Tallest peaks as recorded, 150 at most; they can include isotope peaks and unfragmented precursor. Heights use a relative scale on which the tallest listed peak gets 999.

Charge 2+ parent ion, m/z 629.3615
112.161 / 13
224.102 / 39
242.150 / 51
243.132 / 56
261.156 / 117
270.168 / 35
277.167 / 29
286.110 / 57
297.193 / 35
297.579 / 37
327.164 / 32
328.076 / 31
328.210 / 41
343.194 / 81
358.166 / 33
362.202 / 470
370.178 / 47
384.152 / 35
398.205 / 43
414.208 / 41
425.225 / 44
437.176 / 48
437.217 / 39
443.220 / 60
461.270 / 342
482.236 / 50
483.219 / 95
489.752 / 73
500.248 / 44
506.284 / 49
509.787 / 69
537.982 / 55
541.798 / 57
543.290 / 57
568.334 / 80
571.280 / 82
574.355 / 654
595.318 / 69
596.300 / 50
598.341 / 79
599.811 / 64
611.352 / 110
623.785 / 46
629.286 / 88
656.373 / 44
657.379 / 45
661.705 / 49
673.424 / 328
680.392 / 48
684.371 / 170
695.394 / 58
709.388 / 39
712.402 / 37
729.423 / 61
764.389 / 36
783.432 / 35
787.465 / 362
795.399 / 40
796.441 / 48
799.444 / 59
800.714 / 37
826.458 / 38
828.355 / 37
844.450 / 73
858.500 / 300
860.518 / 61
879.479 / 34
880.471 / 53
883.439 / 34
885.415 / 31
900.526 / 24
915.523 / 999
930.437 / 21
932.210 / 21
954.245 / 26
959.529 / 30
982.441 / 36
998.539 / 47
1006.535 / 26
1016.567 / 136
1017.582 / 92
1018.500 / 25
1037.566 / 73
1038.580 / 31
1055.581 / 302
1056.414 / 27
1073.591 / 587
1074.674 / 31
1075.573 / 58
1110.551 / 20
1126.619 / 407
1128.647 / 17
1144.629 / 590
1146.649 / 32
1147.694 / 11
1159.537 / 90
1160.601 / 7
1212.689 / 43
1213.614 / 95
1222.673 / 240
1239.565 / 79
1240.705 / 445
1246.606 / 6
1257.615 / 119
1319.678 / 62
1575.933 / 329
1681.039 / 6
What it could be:
1. IAGTGANVIVTGGK | 0.99
Bonds covered: 11 of 13
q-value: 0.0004
What each peak is: {"242.150": "b(3)", "261.156": "y(3)", "328.210": "y(7)-H2O++", "343.194": "b(4)", "362.202": "y(4)", "461.270": "y(5)", "574.355": "y(6)", "656.373": "a(8)", "673.424": "y(7)", "684.371": "b(8)", "787.465": "y(8)", "858.500": "y(9)", "879.479": "b(10)-NH3", "915.523": "y(10)", "1016.567": "y(11)", "1037.566": "b(12)-NH3", "1055.581": "y(12)-H2O", "1073.591": "y(12)", "1126.619": "y(13)-H2O", "1144.629": "y(13)"}

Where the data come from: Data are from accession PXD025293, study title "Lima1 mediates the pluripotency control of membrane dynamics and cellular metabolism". The sample analysed here came from Mus musculus. Conditions of this sample: treatment: proximity-dependent biotinylation of Lima1 interactors; extract: anti-biotin antibody enrichment of biotinylated peptides. The digesting enzyme was trypsin. The instrument in this experiment was timsTOF Pro. Where isotope peaks gave a fragment's charge, it was converted to its singly charged m/z.